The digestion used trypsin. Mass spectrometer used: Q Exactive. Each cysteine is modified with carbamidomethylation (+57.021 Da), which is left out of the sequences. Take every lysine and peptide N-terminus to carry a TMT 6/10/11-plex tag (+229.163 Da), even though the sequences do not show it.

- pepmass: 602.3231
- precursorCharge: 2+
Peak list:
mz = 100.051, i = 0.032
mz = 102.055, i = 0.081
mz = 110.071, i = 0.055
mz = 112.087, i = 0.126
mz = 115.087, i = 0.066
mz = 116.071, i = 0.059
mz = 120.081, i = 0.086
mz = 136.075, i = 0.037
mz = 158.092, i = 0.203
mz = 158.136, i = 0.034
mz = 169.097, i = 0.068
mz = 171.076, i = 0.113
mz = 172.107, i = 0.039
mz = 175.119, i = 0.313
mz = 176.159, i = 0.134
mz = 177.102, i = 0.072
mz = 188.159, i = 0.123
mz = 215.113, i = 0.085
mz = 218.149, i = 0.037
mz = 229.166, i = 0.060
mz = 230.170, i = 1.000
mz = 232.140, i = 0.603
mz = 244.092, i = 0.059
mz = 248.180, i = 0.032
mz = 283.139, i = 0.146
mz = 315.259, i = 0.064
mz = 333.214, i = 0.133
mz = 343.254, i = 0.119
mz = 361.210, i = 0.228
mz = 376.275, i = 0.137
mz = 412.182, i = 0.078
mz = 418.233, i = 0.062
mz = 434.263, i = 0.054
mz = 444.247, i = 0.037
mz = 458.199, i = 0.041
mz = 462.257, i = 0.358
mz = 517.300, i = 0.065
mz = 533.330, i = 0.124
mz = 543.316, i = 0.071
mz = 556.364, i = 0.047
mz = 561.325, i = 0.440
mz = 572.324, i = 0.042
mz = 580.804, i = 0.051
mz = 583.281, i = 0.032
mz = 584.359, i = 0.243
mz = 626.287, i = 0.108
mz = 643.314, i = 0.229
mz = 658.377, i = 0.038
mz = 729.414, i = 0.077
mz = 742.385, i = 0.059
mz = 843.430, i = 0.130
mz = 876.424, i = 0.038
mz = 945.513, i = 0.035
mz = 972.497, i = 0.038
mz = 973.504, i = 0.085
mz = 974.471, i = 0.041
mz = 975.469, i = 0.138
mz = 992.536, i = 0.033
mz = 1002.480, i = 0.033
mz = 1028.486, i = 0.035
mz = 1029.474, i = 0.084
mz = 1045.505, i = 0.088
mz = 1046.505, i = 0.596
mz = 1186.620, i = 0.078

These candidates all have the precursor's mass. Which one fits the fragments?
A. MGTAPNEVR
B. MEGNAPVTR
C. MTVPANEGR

C fits best. Tally of matched b and y ions: 4 for A, 4 for B and 11 for C.

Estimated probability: 0.99
Matched peaks: 102.055 [E immonium], 112.087 [R-NH3 immonium], 158.092 [y1-NH3], 169.097 [int(PA)], 175.119 [y1], 215.113 [y2-NH3], 230.170 [cleaved tag], 232.140 [y2], 244.092 [int(NE)], 283.139 [int(PAN)], 333.214 [a1], 361.210 [b1], 412.182 [int(PANE)], 434.263 [a2], 444.247 [b2-H2O], 458.199 [y4-NH3], 462.257 [b2], 533.330 [a3], 543.316 [b3-H2O], 561.325 [b3], 626.287 [y6-NH3], 643.314 [y6], 658.377 [b4], 729.414 [b5], 742.385 [y7], 843.430 [y8], 972.497 [b7]